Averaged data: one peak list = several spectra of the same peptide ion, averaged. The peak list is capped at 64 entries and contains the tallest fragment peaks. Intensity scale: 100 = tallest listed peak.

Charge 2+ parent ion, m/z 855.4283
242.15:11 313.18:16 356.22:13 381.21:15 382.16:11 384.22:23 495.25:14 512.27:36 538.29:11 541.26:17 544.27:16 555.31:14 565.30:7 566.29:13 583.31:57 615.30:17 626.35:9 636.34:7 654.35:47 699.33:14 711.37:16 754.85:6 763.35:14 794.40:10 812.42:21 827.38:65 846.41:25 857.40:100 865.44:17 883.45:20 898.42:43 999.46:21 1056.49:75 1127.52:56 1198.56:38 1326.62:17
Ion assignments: b3+ = 242.15, b4+ = 313.18, a5+ = 356.22, y3+ = 381.21, b5+ = 384.22, b6-NH3+ = 495.25, b6+ = 512.27, y4+ = 544.27, a7+ = 555.31, b7-H2O+ = 565.30, b7-NH3+ = 566.29, b7+ = 583.31, y5+ = 615.30, a8+ = 626.35, b8-H2O+ = 636.34, b8+ = 654.35, y14++ = 699.33, b9+ = 711.37, y16-NH3++ = 754.85, y16++ = 763.35, b10-H2O+ = 794.40, b10+ = 812.42, y7+ = 827.38, parent-H2O++ = 846.41, b11-H2O+ = 865.44, b11+ = 883.45, y8+ = 898.42, y9+ = 999.46, y10+ = 1056.49, y11+ = 1127.52, y12+ = 1198.56, y13+ = 1326.62
Assignment: AIGAAQAAGTAPDAYYAK
Estimated probability: 0.99
Mods: none
Chemical formula: C76H116N20O25
Calculated monoisotopic mass: 1708.8420 Da
Backbone bonds with an ion: 13 of 17

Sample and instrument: The biological source of the sample is Zea mays. Fragmentation technique: CID.